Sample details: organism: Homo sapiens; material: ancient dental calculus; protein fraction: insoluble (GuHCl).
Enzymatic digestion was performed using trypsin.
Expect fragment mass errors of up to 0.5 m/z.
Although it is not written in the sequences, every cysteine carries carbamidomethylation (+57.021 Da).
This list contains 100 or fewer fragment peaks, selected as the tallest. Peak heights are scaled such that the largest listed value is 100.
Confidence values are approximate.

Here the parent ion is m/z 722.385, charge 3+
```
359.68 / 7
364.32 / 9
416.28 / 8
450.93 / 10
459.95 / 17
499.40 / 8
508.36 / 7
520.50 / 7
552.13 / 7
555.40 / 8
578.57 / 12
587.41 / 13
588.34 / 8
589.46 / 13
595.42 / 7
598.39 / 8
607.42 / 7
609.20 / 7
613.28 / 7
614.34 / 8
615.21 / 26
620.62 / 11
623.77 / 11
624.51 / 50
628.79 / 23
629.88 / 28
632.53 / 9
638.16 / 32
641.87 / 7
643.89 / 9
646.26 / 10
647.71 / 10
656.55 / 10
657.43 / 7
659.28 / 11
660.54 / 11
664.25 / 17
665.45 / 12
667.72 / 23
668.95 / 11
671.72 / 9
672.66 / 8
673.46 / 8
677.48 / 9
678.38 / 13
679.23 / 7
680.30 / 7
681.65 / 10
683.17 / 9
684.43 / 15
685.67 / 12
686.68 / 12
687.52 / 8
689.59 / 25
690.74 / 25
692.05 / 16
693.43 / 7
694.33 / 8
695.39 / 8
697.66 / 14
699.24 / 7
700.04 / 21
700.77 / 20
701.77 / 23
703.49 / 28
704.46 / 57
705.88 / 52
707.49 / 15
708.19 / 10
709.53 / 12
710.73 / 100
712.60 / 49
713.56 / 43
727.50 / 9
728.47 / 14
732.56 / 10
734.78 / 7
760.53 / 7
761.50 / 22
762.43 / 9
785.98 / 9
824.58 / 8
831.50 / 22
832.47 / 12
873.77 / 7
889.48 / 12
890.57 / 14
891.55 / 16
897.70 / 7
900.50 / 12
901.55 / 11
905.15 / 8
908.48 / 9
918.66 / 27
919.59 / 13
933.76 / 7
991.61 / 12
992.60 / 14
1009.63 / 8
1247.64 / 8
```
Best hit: LPLRDHVSPSATYPLQ(+0.98)VDR
Chance of being right: 0.75
Alternatives: LPLRDHVSPSATYPLQVDR picked at isotope +1 (0.10)
Precursor neutral mass: 2164.133 Da
Matched peaks for the first candidate: {"b7 2+": 416.28, "b8 2+": 459.95, "b9 2+": 508.36, "b10 2+": 552.13, "b11 2+": 587.41, "b5": 595.42, "y5-NH3": 614.34, "y11 2+": 624.51, "b12 2+": 638.16, "a6": 704.46, "b13-H2O 2+": 710.73, "y6": 728.47, "b6": 732.56, "y14 2+": 785.98, "b15 2+": 824.58, "b7": 831.50, "b7 13C": 832.47, "y7": 891.55, "b8-H2O": 900.50, "b8": 918.66, "b8 13C": 919.59, "y8": 992.60, "y11": 1247.64}